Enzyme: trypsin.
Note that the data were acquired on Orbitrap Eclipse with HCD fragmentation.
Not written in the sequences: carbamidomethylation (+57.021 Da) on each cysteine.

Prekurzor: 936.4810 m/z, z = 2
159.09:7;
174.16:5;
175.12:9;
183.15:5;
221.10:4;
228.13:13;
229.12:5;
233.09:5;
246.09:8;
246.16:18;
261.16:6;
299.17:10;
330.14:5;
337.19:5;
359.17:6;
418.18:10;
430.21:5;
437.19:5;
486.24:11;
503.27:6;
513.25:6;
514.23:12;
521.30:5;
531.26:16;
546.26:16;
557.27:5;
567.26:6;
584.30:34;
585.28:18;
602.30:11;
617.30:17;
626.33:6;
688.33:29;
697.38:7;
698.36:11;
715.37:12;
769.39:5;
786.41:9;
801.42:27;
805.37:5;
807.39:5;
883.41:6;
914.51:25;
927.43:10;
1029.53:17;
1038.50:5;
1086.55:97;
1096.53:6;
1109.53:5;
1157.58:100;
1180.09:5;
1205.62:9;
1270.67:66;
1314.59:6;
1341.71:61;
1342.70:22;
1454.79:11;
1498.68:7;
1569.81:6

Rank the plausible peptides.
#1 ATMNLALAGDILAAGQDAR, probability 99%

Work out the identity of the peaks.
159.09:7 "none";
174.16:5 "none";
175.12:9 "y1";
183.15:5 "none";
221.10:4 "none";
228.13:13 "internal-NL";
229.12:5 "internal-DI";
233.09:5 "internal-TM";
246.09:8 "internal-MN";
246.16:18 "y2";
261.16:6 "none";
299.17:10 "internal-NLA";
330.14:5 "none";
337.19:5 "none";
359.17:6 "internal-MNL";
418.18:10 "b4";
430.21:5 "internal-MNLA";
437.19:5 "none";
486.24:11 "none";
503.27:6 "a5";
513.25:6 "b5-H2O";
514.23:12 "b5-NH3";
521.30:5 "none";
531.26:16 "b5";
546.26:16 "y5";
557.27:5 "none";
567.26:6 "none";
584.30:34 "none";
585.28:18 "b6-NH3";
602.30:11 "b6";
617.30:17 "y6";
626.33:6 "none";
688.33:29 "y7";
697.38:7 "b7-H2O";
698.36:11 "b7-NH3";
715.37:12 "b7";
769.39:5 "b8-NH3";
786.41:9 "b8";
801.42:27 "y8";
805.37:5 "none";
807.39:5 "none";
883.41:6 "none";
914.51:25 "y9";
927.43:10 "none";
1029.53:17 "y10";
1038.50:5 "none";
1086.55:97 "y11";
1096.53:6 "none";
1109.53:5 "none";
1157.58:100 "y12";
1180.09:5 "none";
1205.62:9 "none";
1270.67:66 "y13";
1314.59:6 "none";
1341.71:61 "y14";
1342.70:22 "none";
1454.79:11 "y15";
1498.68:7 "none";
1569.81:6 "none"

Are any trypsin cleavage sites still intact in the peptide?
Zero.

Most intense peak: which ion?
Ion: y12. m/z: 1157.58. Corresponds to the last 12 residues (AGDILAAGQDAR), charge 1+.

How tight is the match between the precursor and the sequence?
From the calculated m/z, 936.4858, an error of -5.2 ppm follows.